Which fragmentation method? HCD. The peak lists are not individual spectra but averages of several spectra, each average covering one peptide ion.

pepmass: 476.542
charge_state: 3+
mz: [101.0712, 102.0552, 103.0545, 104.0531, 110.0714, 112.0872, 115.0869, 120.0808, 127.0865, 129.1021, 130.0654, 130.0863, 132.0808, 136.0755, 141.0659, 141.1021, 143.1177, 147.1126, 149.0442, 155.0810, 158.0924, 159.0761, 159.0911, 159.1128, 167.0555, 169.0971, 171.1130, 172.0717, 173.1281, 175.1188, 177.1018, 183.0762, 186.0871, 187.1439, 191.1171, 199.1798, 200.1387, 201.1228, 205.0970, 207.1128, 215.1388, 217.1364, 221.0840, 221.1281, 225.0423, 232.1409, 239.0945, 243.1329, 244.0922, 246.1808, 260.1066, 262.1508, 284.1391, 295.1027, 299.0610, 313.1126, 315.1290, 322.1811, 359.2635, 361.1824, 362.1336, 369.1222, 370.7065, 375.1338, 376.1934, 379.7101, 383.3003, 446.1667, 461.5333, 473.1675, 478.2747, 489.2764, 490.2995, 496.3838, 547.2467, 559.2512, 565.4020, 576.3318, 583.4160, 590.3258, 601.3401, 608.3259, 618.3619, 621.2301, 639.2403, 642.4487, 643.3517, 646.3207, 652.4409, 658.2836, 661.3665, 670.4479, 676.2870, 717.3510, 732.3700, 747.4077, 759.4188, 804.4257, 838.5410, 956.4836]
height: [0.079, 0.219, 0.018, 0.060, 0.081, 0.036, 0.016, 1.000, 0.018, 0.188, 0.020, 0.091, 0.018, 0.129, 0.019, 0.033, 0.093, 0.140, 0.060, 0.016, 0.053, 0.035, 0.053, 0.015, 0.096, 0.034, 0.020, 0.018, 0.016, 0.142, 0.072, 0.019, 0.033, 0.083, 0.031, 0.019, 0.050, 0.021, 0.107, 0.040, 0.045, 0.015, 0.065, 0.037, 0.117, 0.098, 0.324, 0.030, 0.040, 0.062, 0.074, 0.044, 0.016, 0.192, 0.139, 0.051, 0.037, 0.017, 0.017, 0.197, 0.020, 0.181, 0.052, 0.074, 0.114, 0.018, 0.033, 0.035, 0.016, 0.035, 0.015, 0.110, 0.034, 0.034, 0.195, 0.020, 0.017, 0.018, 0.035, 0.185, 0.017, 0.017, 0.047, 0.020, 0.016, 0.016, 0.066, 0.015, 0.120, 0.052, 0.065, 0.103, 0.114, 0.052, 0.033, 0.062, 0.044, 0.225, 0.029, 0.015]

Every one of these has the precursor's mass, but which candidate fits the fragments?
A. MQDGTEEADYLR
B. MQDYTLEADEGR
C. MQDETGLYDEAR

B; MQDYTLEADEGR. Matches among the b and y ions: 3 for A, 8 for B and 3 for C.

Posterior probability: 0.99
Annotation: 101.07 Q immonium, 102.06 E immonium, 104.05 M immonium, 112.09 R-NH3 immonium, 136.08 Y immonium, 158.09 y1-NH3, 175.12 y1, 232.14 y2, 260.11 b2, 361.18 y3, 375.13 b3, 547.25 y5, 621.23 b5-H2O, 639.24 b5, 658.28 y6-H2O, 676.29 y6